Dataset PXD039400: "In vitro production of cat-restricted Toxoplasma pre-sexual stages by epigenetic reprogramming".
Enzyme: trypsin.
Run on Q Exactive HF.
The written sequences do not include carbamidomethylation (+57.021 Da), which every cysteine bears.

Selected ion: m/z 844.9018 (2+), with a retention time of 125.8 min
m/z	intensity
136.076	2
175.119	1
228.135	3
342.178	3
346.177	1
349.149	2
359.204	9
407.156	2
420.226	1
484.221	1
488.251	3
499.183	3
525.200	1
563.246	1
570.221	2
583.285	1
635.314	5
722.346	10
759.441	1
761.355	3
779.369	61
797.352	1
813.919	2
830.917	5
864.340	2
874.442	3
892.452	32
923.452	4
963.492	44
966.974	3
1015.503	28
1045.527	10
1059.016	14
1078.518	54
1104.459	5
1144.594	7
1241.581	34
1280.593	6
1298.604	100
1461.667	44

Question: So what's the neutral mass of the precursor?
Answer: Multiplying (m/z − 1.00728) by 2 gives a neutral mass of 1687.789 Da.

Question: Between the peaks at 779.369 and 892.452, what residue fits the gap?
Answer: gap=113.083; residue=leucine or isoleucine (L/I); residue mass=113.084

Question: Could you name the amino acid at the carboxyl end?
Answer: Arginine (R).

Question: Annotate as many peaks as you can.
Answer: 1298.604 (y12); 779.369 (y7); 1078.518 (y10); 963.492 (y9); 1461.667 (y13); 1241.581 (y11); 892.452 (y8); 722.346 (y6); 359.204 (y3); 1280.593 (y12-H2O); 635.314 (y5); 342.178 (y3-NH3); 499.183 (YGYD internal); 228.135 (b3); 761.355 (y7-H2O); 488.251 (y4); 874.442 (y8-H2O); 136.076 (imm(Y)); 407.156 (GYDA internal); 175.119 (y1); 797.352 (b8)

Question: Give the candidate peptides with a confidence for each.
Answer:
1. GAVYGYDAIGSFEPSR: secure

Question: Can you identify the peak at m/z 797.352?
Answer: Ion b8 is the peak at m/z 797.352: the first 8 residues (GAVYGYDA), charge 1+.

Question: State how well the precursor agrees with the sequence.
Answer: Taking 844.8994 as the calculated m/z, the error equals +2.9 ppm.